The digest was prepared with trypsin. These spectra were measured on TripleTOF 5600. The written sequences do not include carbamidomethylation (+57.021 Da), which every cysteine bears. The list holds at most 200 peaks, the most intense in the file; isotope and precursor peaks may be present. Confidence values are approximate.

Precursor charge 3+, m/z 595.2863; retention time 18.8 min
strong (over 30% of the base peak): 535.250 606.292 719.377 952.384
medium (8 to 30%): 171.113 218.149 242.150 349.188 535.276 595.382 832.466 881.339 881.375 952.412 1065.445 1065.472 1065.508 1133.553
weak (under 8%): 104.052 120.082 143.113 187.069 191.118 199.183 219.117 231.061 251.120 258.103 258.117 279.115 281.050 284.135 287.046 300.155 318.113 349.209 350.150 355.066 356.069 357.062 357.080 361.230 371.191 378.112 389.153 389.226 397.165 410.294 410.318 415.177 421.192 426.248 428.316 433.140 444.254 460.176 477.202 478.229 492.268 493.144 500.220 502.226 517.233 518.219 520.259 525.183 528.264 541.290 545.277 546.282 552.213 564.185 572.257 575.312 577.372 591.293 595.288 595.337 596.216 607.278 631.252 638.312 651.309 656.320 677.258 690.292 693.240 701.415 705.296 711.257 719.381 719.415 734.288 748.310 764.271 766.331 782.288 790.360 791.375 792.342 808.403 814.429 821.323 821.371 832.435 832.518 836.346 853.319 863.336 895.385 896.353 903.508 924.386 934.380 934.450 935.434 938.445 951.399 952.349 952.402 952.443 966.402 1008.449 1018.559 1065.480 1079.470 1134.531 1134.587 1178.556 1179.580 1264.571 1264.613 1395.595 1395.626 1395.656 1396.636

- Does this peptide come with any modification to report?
  None.

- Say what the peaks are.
  218.149 (y2 +AK); 349.188 (y3 +M); 478.229 (y4 +E); 535.250 (y5 +G); 606.292 (y6 +A); 719.377 (y7 +L); 832.466 (y8 +L); 903.508 (y9 +A); 1133.553 (y11 +DD); 1264.571 (y12 +M); 1395.626 (y13 +M); 171.113 (b2 +AV); 242.150 (b3 +A); 389.226 (b4 +F); 520.259 (b5 +M); 651.309 (b6 +M); 766.331 (b7 +D); 881.339 (b8 +D); 952.384 (b9 +A); 1065.472 (b10 +L); 1178.556 (b11 +L); 518.219 (y5-NH3); 748.310 (b7-H2O); 863.336 (b8-H2O); 934.380 (b9-H2O); 492.268 (a5); 595.288 (p(3+)); 187.069 (DA internal); 231.061 (DD internal); 251.120 (FM-CO internal); 279.115 (FM internal); 300.155 (DAL internal); 318.113 (GEM internal); 371.191 (LAGE internal); 378.112 (MMD internal); 433.140 (MDDA internal); 493.144 (MMDD internal); 525.183 (FMMD internal); 104.052 (imm. M); 120.082 (imm. F); 1396.636 (y13 isotope)

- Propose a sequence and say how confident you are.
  {"AVAFMMDDALLAGEMAK": "99%"}

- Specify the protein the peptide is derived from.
  L-glutamate-binding protein /L-aspartate-binding protein (SAMN05444065_101401, A0AB38BN70), residues 197 to 213 (not unique: other genes encoding it, 9).

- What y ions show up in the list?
  y2, y3, y4, y5, y6, y7, y8, y9, y11, y12 and y13.